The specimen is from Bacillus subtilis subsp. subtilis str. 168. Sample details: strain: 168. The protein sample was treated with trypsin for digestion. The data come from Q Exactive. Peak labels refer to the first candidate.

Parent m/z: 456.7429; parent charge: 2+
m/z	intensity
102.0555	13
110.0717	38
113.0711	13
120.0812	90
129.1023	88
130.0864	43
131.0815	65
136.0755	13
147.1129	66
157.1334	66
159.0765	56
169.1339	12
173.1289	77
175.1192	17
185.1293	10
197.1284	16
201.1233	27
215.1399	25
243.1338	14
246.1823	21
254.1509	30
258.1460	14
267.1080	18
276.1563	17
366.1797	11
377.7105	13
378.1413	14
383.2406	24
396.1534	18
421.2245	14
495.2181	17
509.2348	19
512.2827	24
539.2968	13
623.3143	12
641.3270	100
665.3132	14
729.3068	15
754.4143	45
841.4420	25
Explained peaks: y1 = 147.1129, y2 = 246.1823, y3 = 383.2406, y4 = 512.2827, y5 = 641.3270, y6 = 754.4143, y6++ = 377.7105, y7 = 841.4420, y7++ = 421.2245, b2 = 159.0765, y1-H2O = 129.1023, y1-NH3 = 130.0864, y5-H2O = 623.3143, b3-H2O = 254.1509, a2 = 131.0815, int. SL-CO = 173.1289, int. SL = 201.1233, int. LE-CO = 215.1399, int. LE = 243.1338, int. EH = 267.1080, int. EHV = 366.1797, int. EEH-H2O = 378.1413, int. EEH = 396.1534, int. EEHV = 495.2181, int. LEEH = 509.2348, immonium E = 102.0555, immonium H = 110.0717
Top candidate: ASLEEHVK
Est. probability: 99%
Molecular formula: C39H65N11O14
Calculated monoisotopic mass: 911.4712 Da
Precursor error: +0.0 ppm
Bond coverage: 7 of 7
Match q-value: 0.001
Protein match: NADH dehydrogenase (ahpF, P42974)
Protein's organism: Bacillus subtilis
Neutral mass: 911.471 Da
Peptide ends: one end was not made by the enzyme
Order not fixed by the main ion series: none